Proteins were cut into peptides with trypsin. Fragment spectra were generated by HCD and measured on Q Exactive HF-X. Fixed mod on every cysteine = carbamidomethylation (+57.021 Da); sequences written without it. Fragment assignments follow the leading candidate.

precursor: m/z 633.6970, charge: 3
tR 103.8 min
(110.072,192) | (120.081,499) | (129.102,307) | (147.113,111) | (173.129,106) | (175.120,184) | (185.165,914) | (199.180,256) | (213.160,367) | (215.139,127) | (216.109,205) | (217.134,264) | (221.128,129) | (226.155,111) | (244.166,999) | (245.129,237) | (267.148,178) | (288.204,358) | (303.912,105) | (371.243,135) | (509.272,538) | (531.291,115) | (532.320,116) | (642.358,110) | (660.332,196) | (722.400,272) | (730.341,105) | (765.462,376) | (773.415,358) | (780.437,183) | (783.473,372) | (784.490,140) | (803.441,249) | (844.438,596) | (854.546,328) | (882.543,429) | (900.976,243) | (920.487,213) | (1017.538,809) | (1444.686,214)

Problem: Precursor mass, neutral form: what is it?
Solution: The value is 1898.069 Da, the product of (m/z − 1.00728) and 3.

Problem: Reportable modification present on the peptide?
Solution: No.

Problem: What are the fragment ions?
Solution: 120.081 (imm F); 175.120 (y1); 288.204 (y2); 371.243 (a3); 509.272 (y8++); 531.291 (y4); 660.332 (y5); 730.341 (internal PFLEQD); 765.462 (b7-H2O); 773.415 (y6); 783.473 (b7); 854.546 (a8); 882.543 (b8); 920.487 (y7); 1017.538 (y8)

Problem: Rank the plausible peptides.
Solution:
1) IREIGLTVPFLEQDLR 99%

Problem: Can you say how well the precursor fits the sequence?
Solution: A theoretical m/z of 633.6948 puts the error at +3.5 ppm.

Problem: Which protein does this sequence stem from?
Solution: Apolipoprotein L 10A (Apol10a, Q8CCA5), residues 271 to 286.

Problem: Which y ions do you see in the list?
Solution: y1, y2, y4, y5, y6, y7 and y8.